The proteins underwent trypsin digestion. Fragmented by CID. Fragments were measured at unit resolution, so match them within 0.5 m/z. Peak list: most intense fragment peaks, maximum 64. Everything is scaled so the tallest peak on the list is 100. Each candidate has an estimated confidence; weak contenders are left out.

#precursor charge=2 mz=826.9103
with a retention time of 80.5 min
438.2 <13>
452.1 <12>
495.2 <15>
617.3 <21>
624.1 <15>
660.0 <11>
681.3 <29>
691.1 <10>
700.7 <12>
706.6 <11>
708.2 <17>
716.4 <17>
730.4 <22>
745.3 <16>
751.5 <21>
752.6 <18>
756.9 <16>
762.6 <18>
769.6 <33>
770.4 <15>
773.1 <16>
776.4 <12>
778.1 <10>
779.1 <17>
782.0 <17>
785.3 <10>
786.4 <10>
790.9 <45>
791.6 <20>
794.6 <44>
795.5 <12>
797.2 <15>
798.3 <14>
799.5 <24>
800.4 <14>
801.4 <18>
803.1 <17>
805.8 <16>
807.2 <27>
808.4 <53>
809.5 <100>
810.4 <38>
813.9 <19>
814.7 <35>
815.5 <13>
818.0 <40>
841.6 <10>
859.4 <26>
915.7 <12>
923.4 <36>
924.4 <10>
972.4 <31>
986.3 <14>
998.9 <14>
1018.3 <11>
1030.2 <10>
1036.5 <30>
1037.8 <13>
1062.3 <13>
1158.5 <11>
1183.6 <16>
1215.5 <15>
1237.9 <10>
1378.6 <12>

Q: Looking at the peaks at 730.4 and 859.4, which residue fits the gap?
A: A residue mass of 129.0, that of glutamate (E), matches the observed gap of 129.0.

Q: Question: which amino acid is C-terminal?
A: K (lysine).

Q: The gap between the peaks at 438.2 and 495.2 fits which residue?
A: The gap is 57.0, which matches glycine (G), residue mass 57.0.

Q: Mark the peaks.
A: 438.2 -> y3 +YQK, 495.2 -> y4 +G, 681.3 -> y6 +GE, 794.6 -> y7 +L, 923.4 -> y8 +E, 1036.5 -> y9 +L, 1183.6 -> y10 +F, 617.3 -> b6, 730.4 -> b7 +L, 859.4 -> b8 +E, 972.4 -> b9 +L, 1158.5 -> b11 +GE, 1215.5 -> b12 +G, 1378.6 -> b13 +Y, 452.1 -> b5-18, 818.0 -> prec-18^2, 795.5 -> y7 13C, 924.4 -> y8 13C

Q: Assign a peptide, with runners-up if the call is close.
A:
- (pyro)-QVSTAFLELGEGYQK: 99%

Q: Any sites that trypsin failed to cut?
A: No, none.

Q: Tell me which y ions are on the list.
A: y3, y4, y6, y7, y8, y9 and y10.